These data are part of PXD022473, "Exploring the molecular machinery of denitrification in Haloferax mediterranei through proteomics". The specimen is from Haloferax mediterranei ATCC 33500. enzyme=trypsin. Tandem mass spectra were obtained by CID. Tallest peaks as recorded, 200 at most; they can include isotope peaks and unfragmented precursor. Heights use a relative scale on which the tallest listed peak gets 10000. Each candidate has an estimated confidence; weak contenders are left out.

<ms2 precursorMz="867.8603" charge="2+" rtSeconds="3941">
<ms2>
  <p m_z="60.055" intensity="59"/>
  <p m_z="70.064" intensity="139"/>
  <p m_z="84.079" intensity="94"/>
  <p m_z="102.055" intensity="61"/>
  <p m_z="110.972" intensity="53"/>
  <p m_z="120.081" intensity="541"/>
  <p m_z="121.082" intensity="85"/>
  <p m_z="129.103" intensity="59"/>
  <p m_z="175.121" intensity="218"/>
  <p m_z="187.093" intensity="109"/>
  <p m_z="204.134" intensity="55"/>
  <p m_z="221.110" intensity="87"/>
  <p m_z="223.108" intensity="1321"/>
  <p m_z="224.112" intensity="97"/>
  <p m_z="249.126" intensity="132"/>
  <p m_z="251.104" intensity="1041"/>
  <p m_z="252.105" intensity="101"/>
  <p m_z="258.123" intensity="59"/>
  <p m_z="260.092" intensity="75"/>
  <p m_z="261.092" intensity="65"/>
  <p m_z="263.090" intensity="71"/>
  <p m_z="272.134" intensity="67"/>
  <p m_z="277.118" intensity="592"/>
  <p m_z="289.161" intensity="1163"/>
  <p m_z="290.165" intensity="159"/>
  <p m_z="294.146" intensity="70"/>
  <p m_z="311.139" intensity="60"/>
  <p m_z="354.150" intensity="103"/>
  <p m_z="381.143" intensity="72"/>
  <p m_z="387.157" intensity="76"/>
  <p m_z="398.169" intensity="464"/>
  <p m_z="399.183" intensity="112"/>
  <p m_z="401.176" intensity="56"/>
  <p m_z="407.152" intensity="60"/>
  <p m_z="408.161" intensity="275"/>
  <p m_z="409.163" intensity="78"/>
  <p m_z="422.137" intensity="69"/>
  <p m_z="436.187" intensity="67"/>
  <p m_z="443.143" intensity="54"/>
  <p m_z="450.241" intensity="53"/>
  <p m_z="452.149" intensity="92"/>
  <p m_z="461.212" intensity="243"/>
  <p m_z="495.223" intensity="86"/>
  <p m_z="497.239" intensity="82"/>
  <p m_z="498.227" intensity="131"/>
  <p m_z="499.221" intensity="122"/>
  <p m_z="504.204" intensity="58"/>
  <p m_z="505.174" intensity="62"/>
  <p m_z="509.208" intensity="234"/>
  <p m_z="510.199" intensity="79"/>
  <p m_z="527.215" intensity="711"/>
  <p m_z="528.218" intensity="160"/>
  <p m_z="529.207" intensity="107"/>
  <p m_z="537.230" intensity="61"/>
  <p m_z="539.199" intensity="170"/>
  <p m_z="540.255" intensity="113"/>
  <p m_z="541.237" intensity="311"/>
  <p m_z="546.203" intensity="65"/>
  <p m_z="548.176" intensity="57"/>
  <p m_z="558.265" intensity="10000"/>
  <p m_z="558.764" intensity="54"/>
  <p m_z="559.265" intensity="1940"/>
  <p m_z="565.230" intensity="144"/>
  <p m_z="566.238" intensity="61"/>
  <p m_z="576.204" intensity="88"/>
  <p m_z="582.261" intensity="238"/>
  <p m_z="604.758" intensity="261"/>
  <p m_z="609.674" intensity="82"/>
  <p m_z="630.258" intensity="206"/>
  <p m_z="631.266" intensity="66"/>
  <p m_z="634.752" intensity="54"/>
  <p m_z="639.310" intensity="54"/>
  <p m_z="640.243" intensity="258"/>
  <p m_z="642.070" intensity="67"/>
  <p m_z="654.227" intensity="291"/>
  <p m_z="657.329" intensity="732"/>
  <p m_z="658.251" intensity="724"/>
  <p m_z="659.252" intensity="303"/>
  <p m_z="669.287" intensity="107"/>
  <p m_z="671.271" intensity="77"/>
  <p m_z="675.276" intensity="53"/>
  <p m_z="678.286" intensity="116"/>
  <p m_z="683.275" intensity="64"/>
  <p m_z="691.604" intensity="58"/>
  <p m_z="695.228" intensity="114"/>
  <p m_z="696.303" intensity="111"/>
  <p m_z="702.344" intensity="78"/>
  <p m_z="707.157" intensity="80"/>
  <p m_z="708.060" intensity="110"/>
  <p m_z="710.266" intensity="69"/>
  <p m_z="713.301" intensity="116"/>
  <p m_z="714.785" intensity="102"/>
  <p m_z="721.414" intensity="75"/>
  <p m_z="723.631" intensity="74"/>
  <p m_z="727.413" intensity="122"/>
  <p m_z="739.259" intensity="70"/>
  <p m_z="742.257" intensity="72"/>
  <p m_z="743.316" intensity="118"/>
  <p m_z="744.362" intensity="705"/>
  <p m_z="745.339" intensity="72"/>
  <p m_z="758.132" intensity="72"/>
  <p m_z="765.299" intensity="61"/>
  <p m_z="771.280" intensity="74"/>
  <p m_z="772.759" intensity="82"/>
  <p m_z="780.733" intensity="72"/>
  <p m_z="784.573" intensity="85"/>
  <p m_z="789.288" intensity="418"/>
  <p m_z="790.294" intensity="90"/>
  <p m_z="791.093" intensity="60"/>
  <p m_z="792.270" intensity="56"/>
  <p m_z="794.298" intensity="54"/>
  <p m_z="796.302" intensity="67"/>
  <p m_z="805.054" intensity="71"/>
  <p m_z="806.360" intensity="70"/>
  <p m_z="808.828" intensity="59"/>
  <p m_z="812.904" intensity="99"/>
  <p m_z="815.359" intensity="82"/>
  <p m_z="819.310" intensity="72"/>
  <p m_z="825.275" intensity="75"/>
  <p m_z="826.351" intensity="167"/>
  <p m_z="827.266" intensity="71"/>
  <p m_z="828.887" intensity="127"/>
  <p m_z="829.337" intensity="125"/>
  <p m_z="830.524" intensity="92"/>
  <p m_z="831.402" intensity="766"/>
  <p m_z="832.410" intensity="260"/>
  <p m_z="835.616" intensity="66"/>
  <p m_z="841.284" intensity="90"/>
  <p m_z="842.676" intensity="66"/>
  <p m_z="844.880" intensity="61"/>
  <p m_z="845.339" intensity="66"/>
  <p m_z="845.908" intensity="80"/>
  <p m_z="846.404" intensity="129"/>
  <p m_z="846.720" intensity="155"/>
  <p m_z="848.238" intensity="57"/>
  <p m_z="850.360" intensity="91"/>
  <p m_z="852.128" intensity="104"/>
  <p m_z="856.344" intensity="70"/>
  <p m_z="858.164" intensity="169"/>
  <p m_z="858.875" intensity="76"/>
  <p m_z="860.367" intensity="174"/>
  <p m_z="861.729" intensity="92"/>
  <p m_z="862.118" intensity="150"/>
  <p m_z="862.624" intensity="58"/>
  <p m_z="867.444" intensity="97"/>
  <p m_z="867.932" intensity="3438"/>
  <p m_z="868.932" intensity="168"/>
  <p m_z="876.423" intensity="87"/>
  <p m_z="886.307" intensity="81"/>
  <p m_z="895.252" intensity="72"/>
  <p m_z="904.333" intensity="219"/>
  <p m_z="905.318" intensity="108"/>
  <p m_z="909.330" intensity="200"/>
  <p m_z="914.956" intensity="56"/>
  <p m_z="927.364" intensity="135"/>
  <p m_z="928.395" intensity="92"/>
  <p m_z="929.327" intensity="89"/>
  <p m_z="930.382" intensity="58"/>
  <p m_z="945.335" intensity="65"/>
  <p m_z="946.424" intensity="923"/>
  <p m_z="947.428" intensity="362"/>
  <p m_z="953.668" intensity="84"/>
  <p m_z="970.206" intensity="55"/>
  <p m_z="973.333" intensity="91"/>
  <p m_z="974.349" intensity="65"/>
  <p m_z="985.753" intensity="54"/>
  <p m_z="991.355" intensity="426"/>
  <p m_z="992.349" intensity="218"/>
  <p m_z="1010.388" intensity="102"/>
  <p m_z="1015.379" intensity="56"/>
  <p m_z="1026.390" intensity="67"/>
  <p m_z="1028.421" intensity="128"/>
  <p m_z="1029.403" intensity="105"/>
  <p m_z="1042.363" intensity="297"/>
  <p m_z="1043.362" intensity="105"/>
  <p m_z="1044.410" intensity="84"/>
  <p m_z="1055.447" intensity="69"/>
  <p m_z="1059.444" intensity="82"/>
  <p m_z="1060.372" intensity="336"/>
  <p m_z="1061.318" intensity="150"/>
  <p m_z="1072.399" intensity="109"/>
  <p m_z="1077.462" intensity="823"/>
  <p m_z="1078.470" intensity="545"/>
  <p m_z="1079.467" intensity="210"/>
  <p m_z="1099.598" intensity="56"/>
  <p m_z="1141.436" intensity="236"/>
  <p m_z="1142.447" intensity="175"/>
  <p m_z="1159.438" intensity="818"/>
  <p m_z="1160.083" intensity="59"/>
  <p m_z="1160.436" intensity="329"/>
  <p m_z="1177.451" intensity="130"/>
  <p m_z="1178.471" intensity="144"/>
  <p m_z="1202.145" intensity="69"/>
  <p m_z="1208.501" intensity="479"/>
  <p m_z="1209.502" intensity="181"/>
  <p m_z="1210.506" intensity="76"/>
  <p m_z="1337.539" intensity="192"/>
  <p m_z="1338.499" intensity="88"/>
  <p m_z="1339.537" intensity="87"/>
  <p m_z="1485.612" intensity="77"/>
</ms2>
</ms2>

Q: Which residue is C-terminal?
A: Arginine (R)

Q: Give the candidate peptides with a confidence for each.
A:
- SYFEMMDSSVPGDNR: very strong, 99%

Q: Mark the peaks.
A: 70.064 = imm(P); 102.055 = imm(E); 120.081 = imm(F); 121.082 = imm(F) isotope; 175.121 = y1; 223.108 = a2; 224.112 = a2 isotope; 249.126 = int(FE-CO); 251.104 = b2; 252.105 = b2 isotope; 261.092 = int(EM); 263.090 = int(MM); 272.134 = y2-NH3; 277.118 = int(FE); 289.161 = y2; 290.165 = y2 isotope; 311.139 = int(YF); 387.157 = y3-NH3; 398.169 = b3; 408.161 = int(FEM); 409.163 = int(FEM) isotope; 461.212 = y4; 499.221 = a4; 509.208 = b4-H2O; 527.215 = b4; 528.218 = b4 isotope; 539.199 = int(FEMM); 540.255 = y5-H2O; 541.237 = y5-NH3; 558.265 = y5; 559.265 = y5 isotope; 604.758 = y11++; 630.258 = a5; 631.266 = a5 isotope; 639.310 = y6-H2O; 640.243 = b5-H2O; 657.329 = y6; 658.251 = b5; 659.252 = b5 isotope; 669.287 = y12++; 744.362 = y7; 771.280 = b6-H2O; 789.288 = b6; 790.294 = b6 isotope; 831.402 = y8; 832.410 = y8 isotope; 886.307 = b7-H2O; 904.333 = b7; 928.395 = y9-H2O; 946.424 = y9; 947.428 = y9 isotope; 973.333 = b8-H2O; 991.355 = b8; 1059.444 = y10-H2O; 1060.372 = b9-H2O; 1077.462 = y10; 1078.470 = y10 isotope; 1079.467 = y10 2nd isotope; 1159.438 = b10-H2O; 1160.436 = b10-H2O isotope; 1177.451 = b10; 1208.501 = y11; 1209.502 = y11 isotope; 1210.506 = y11 2nd isotope; 1337.539 = y12